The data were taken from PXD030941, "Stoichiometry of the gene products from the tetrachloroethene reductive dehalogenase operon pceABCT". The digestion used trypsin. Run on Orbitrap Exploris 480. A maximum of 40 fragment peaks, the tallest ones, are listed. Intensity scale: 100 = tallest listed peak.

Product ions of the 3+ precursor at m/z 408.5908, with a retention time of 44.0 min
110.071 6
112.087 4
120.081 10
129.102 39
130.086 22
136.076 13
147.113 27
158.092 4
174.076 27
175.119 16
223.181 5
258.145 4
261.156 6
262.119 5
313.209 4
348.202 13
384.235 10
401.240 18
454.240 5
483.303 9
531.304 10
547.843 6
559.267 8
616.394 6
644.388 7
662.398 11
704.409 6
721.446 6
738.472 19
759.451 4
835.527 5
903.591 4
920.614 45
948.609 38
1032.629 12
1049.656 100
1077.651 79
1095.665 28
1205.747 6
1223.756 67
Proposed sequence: RGIGVVRPLEK
Estimated confidence: 99%
PTMs: none; Molecular formula: C54H98N18O14; Precursor mass error: -0.3 ppm; Cleavages seen: 6 of 10; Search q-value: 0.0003
Peak assignments:
1049.656: a10
1077.651: b10
1223.756: prec
920.614: a9
129.102: y1-H2O
948.609: b9
147.113: y1
130.086: y1-NH3
738.472: b7
384.235: b4
483.303: b5
721.446: b7-NH3
835.527: b8
258.145: y2-H2O
112.087: immonium R-NH3